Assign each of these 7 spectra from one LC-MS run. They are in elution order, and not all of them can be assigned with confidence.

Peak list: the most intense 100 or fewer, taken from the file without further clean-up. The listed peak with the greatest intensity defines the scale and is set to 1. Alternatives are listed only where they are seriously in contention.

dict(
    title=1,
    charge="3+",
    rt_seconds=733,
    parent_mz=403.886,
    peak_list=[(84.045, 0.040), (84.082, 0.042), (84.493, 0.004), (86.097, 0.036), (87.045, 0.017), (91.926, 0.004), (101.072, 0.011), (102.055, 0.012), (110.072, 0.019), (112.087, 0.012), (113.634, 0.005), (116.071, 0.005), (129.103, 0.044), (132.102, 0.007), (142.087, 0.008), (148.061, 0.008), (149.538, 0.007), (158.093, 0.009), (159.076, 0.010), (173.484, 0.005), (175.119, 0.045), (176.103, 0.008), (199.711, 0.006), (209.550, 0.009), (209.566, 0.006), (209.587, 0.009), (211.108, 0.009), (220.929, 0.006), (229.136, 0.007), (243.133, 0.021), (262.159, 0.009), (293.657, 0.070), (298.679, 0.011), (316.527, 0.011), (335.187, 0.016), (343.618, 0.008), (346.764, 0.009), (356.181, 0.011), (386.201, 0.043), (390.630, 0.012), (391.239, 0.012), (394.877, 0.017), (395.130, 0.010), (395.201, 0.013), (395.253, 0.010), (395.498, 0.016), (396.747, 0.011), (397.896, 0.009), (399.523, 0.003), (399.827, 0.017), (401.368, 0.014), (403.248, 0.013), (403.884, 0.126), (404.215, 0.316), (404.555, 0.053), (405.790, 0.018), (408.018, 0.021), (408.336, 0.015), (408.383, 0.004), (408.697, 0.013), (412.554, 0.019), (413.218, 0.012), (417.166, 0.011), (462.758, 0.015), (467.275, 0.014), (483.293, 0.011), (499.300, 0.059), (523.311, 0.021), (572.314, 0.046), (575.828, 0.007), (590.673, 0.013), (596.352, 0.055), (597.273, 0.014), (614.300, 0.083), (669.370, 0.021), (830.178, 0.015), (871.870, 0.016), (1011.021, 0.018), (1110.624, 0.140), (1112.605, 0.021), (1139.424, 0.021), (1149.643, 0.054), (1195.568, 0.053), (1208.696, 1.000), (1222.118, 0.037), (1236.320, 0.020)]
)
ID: GRDREPPVQR (confidence 90%)
Elemental formula: C49H84N20O16
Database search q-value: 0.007
Matched peaks: 175.119 = y1, 499.300 = y4, 596.352 = y5, 298.679 = y5(2+), 243.133 = b4(2+), 614.300 = b5, 356.181 = b6(2+), 158.093 = y1-NH3, 597.273 = b5-NH3, 403.884 = parent(3+), 84.045 = immonium E-H2O, 101.072 = immonium Q, 102.055 = immonium E, 112.087 = immonium R-NH3

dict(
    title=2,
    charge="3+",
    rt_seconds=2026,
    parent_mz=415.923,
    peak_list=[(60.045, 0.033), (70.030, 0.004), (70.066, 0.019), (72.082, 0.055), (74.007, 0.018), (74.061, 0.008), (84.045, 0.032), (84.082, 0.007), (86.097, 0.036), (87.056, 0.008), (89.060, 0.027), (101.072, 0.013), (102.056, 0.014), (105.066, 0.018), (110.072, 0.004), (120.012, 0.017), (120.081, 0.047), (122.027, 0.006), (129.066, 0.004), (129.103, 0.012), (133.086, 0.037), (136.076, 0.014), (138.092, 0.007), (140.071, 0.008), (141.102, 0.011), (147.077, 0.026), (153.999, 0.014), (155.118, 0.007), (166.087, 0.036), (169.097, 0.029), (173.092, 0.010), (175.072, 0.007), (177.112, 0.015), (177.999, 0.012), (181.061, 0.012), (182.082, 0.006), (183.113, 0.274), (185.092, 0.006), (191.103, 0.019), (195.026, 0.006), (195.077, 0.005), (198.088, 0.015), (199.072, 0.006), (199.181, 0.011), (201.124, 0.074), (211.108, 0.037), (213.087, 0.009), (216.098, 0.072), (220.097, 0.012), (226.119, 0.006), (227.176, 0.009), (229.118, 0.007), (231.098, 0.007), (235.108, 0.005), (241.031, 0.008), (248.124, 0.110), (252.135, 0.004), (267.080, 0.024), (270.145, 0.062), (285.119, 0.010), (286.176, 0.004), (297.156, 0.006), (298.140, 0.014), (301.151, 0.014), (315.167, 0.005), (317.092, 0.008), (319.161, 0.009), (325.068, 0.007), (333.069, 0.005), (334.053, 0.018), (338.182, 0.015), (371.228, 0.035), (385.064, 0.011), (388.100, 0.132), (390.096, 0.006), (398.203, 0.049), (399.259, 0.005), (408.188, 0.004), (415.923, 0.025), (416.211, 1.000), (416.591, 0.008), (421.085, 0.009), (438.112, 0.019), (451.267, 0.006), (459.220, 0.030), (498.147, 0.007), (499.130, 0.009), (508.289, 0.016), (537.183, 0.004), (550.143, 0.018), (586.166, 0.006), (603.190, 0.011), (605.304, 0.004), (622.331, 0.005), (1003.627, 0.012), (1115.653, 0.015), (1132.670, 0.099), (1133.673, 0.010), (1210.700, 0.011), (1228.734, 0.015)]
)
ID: unidentified

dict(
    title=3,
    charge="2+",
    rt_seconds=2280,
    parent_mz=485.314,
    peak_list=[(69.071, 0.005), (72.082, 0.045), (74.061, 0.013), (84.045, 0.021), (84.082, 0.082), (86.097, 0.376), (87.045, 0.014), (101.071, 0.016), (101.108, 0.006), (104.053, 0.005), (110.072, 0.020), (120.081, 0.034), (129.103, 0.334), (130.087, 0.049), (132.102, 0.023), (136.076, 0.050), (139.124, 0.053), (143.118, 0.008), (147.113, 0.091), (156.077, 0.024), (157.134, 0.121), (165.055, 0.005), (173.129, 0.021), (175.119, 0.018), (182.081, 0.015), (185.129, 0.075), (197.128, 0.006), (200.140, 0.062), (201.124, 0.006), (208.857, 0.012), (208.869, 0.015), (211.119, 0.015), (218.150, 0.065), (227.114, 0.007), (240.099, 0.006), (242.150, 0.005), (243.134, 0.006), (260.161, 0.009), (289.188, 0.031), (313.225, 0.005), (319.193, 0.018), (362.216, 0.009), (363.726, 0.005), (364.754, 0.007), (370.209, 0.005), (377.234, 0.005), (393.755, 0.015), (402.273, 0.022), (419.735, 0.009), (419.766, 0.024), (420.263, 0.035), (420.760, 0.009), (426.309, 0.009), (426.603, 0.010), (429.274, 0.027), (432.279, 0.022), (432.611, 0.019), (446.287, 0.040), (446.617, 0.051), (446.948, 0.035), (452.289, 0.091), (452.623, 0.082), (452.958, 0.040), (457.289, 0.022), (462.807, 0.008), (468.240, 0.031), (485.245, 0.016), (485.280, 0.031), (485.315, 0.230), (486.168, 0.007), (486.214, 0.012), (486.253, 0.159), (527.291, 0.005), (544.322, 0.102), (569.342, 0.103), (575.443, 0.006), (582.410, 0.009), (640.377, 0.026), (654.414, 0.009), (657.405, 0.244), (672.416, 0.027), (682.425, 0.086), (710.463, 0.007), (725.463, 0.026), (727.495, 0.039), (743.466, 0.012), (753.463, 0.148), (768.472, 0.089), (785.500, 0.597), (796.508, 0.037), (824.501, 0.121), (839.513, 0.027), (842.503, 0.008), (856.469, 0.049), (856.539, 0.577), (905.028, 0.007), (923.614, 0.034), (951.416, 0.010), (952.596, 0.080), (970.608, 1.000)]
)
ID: IAKLRQQL (confidence 95%)
Elemental formula: C43H80N14O11
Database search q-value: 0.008
Matched peaks: 132.102 = y1, 260.161 = y2, 544.322 = y4, 657.405 = y5, 785.500 = y6, 856.539 = y7, 185.129 = b2, 313.225 = b3, 426.309 = b4, 582.410 = b5, 710.463 = b6, 419.766 = b7(2+), 242.150 = y2-H2O, 243.134 = y2-NH3, 370.209 = y3-H2O, 527.291 = y4-NH3, 640.377 = y5-NH3, 768.472 = y6-NH3, 839.513 = y7-NH3, 420.263 = y7-NH3(2+), 157.134 = a2, 485.315 = parent(2+), 200.140 = internal AK, 84.045 = immonium Q-NH3, 84.082 = immonium K-NH3, 86.097 = immonium L/I, 101.071 = immonium Q, 101.108 = immonium K, 420.760 = y7-NH3(2+)+i
Likely co-fragmented peptide: ARLVEIAAK (2+, m/z 485.81): 147.113 = y1, 218.150 = y2, 289.188 = y3, 402.273 = y4, 569.342 = b5, 682.425 = b6, 743.466 = y7, 753.463 = b7, 824.501 = b8

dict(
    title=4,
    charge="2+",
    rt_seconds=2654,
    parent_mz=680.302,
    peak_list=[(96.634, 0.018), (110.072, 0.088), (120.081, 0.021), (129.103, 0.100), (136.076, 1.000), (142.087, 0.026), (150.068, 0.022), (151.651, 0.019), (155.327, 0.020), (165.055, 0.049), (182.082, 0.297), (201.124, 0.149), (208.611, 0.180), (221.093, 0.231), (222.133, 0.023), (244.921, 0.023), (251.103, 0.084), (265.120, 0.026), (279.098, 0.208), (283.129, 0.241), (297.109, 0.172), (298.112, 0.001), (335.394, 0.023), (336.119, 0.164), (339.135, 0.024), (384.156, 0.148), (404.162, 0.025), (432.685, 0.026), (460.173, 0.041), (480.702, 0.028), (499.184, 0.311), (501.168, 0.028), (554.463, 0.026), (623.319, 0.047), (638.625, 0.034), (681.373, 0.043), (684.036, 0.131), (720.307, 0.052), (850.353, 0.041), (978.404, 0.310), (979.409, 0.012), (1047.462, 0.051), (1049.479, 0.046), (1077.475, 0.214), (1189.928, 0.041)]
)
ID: unidentified

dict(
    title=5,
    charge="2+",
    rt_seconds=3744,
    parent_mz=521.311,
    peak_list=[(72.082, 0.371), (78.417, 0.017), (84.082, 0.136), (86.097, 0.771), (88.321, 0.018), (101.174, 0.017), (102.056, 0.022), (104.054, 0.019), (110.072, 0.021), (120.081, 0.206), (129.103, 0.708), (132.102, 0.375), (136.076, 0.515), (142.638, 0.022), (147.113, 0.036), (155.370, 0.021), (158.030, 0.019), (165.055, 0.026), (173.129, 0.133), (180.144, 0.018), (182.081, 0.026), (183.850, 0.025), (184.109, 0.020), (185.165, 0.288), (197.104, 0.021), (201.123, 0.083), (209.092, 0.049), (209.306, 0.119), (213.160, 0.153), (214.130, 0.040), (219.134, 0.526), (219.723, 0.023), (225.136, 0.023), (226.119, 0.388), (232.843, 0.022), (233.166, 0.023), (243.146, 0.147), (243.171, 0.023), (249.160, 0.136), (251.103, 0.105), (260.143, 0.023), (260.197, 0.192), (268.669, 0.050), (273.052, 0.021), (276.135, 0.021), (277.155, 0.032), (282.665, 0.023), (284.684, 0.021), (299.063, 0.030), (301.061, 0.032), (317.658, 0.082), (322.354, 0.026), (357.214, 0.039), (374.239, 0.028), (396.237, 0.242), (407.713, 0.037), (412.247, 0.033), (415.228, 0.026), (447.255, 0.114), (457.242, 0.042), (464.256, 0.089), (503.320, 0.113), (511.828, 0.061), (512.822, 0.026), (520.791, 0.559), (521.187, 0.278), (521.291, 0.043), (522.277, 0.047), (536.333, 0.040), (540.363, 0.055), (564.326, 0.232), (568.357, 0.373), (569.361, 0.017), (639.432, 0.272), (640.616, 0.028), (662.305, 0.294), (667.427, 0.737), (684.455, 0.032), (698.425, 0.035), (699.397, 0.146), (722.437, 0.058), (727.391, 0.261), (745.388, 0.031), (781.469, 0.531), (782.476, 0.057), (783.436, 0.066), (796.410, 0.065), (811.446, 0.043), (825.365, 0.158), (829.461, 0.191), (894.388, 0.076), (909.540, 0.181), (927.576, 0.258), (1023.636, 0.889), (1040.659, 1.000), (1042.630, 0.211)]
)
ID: VLMKIHTSL (confidence 80%)
Matched peaks: 132.102 = y1, 219.134 = y2, 457.242 = y4, 698.425 = y6, 829.461 = y7, 213.160 = b2, 722.437 = b6, 412.247 = b7(2+), 201.123 = y2-H2O, 811.446 = y7-H2O, 568.357 = b5-NH3, 284.684 = b5-NH3(2+), 185.165 = a2, 72.082 = immonium V, 84.082 = immonium K-NH3, 86.097 = immonium L/I, 104.054 = immonium M, 110.072 = immonium H, 569.361 = b5-NH3+i

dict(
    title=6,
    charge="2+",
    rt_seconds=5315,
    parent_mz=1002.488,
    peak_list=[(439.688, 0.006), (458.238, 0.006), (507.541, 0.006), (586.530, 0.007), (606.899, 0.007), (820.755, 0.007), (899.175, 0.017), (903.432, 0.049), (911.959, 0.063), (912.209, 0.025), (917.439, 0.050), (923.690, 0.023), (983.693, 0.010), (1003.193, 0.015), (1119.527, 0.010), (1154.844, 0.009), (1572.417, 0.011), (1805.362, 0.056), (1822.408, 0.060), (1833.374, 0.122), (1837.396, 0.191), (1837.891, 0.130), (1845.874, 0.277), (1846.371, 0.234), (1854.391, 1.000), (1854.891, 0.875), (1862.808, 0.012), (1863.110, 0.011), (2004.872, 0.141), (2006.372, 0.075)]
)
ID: unidentified

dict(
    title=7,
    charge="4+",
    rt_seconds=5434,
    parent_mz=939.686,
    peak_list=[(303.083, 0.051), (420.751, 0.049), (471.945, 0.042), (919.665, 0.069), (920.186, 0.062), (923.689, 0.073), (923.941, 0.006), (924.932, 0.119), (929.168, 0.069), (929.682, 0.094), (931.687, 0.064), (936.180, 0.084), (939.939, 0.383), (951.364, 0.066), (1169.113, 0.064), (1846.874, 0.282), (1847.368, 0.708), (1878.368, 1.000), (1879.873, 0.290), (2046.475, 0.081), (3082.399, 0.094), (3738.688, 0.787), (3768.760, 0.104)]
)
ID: unidentified

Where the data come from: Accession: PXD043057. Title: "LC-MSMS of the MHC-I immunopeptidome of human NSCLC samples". The sample material stems from Homo sapiens. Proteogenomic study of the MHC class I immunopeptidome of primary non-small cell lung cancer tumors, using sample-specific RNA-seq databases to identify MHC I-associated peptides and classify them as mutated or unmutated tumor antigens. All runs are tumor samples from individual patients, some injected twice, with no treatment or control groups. Sample details: material: lung tumor tissue; clinical group: non-small cell lung carcinoma; extract: MHC class I immunoprecipitation (W6/32), eluted peptides. The peptides under study were measured in the absence of a protease digestion step. MS/MS acquired on orbitrap.